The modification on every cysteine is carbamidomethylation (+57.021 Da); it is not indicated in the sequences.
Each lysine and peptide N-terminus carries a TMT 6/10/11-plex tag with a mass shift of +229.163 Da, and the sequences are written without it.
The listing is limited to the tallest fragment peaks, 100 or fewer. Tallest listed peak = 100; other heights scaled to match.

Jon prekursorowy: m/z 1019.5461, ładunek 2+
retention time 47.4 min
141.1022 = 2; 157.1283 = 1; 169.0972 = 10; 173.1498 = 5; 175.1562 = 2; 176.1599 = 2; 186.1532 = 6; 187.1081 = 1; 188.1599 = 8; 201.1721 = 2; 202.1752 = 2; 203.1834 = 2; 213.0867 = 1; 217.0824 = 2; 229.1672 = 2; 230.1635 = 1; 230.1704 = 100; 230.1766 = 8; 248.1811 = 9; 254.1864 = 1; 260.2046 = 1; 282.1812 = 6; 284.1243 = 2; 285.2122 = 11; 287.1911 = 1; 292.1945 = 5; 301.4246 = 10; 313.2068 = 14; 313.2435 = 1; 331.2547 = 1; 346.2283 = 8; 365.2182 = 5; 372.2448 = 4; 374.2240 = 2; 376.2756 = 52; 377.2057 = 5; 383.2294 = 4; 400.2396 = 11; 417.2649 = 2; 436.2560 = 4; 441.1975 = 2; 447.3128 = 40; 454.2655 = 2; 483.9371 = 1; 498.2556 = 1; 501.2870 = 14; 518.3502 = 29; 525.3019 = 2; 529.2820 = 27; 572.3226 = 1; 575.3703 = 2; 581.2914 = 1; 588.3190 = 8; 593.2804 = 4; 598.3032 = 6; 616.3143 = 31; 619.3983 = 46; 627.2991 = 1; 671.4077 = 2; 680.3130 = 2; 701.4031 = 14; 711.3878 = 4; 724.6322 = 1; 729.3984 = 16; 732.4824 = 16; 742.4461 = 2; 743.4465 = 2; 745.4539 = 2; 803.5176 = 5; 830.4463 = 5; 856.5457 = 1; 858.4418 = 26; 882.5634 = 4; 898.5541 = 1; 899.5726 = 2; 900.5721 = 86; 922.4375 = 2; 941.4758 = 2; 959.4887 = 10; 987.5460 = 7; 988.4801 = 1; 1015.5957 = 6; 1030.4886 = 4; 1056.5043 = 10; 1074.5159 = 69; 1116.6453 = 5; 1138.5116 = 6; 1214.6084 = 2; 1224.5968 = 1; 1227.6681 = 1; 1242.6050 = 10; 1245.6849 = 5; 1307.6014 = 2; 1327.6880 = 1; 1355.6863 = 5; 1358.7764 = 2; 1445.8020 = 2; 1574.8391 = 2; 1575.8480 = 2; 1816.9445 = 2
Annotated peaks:
376.2756: y1
447.3128: y2
518.3502: y3
619.3983: y4
732.4824: y5
803.5176: y6
900.5721: y7
1015.5957: y8
1116.6453: y9
1245.6849: y10
1358.7764: y11
1445.8020: y12
1574.8391: y13
377.2057: b1
593.2804: b3
680.3130: b4
922.4375: b6
1138.5116: b8
882.5634: y7-H2O
1227.6681: y10-H2O
400.2396: b2-CH4SO
529.2820: b3-CH4SO
616.3143: b4-CH4SO
729.3984: b5-CH4SO
858.4418: b6-CH4SO
959.4887: b7-CH4SO
1074.5159: b8-CH4SO
1242.6050: b10-CH4SO
1355.6863: b11-CH4SO
987.5460: precursor-CH4SO++
282.1812: internal PAI
284.1243: internal DPA
383.2294: internal PAIT
454.2655: internal PAITA
525.3019: internal PAITAA
230.1704: cleaved tag
1575.8480: y13 13C
Sequence: M[+15.9949]SESLETDPAITAAK [firm, 99%]
PTMs: oxidation on M1 | Elemental formula: C81[13C]8H150N18[15N]2O31S | Monoisotopic mass: 2037.0706 Da | Mass error: +3.5 ppm | Matched intensity: 73% | Backbone bonds with an ion: 14 of 14 | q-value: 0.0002 | Organism: Mus musculus | Neutral mass: 2037.078 Da

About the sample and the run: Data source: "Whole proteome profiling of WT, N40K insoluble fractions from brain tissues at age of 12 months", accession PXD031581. Species of origin: Mus musculus. The sample: run type: fraction series; material: hippocampus; time: 12 months of age; extract: RIPA-insoluble fraction (8 M urea, 2% SDS); tmt mix: wild type and N40K transgenic; fraction: 35. Enzymatic digestion was performed using trypsin. Fragmentation by HCD; spectra measured on Q Exactive HF.